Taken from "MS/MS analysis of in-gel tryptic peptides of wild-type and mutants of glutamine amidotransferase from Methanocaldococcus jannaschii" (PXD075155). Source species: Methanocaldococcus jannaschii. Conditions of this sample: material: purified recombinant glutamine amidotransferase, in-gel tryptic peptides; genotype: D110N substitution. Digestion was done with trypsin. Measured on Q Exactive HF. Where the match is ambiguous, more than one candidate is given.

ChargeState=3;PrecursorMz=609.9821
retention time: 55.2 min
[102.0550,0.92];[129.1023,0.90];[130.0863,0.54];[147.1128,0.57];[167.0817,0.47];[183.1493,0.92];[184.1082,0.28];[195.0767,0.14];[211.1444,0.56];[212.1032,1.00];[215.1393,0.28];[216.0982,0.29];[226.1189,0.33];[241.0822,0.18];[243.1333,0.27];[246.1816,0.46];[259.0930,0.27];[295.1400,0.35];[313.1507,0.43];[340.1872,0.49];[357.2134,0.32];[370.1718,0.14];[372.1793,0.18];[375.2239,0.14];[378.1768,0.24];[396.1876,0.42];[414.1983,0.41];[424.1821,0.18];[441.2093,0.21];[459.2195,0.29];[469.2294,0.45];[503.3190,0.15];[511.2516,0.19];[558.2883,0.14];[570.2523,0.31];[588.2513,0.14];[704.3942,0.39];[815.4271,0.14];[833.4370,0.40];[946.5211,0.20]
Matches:
* PNTTPLEEIESNKEVK (very high, 99%)
Elemental formula: C78H130N20O30 | Error: -0.9 ppm | Bonds covered: 11 of 15 | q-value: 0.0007 | Species: Methanocaldococcus jannaschii | Measured neutral mass: 1826.924 Da
Fragment ions: 102.0550 (immonium E), 129.1023 (y1-H2O), 130.0863 (y1-NH3), 147.1128 (y1), 183.1493 (internal-PL-CO), 184.1082 (a2), 195.0767 (b2-NH3), 211.1444 (internal-PL), 212.1032 (b2), 215.1393 (internal-LE-CO), 216.0982 (internal-NT), 241.0822 (internal-EE-H2O), 243.1333 (internal-LE), 246.1816 (y2), 259.0930 (internal-EE), 295.1400 (b3-H2O), 313.1507 (b3), 340.1872 (internal-PLE), 357.2134 (y3-H2O), 372.1793 (internal-LEE), 375.2239 (y3), 396.1876 (b4-H2O), 414.1983 (b4), 459.2195 (internal-ESNK), 469.2294 (internal-PLEE), 503.3190 (y4), 511.2516 (b5), 704.3942 (y6), 815.4271 (y7-H2O), 833.4370 (y7), 946.5211 (y8)